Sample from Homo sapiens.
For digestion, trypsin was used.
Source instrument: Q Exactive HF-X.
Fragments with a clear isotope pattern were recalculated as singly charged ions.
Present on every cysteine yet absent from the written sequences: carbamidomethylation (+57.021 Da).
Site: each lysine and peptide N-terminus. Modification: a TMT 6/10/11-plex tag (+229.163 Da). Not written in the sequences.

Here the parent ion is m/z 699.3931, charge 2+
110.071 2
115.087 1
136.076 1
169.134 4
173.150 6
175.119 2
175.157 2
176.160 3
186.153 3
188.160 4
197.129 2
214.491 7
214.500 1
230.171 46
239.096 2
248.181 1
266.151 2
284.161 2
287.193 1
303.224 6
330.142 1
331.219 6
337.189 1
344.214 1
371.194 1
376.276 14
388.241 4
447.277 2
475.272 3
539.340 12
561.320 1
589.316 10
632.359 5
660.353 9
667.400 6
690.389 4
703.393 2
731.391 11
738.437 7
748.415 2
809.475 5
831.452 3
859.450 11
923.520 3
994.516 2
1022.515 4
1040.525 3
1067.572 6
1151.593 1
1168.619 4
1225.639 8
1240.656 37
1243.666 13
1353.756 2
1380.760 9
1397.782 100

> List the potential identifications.
TGSNAAQYK
Match confidence: 99%

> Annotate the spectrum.
prec = 1397.782 | whole tag = 230.171 | y1 = 376.276 | y2 = 539.340 | b7 = 859.450 | b6 = 731.391 | b4 = 589.316 | b5 = 660.353 | y4 = 738.437 | a1 = 303.224 | b1 = 331.219 | y3 = 667.400 | y8 = 1067.572 | y5 = 809.475 | a5 = 632.359 | b8 = 1022.515 | b2 = 388.241 | prec-H2O++ = 690.389 | b3 = 475.272 | y6 = 923.520 | a7 = 831.452 | a3 = 447.277 | a6 = 703.393 | a8 = 994.516 | a4 = 561.320 | imm. Y = 136.076 | internal GSNA = 330.142

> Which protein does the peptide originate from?
Actin filament-associated protein 1 (AFAP1, Q8N556), residues 546 to 554.

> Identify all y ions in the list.
y1, y2, y3, y4, y5, y6 and y8.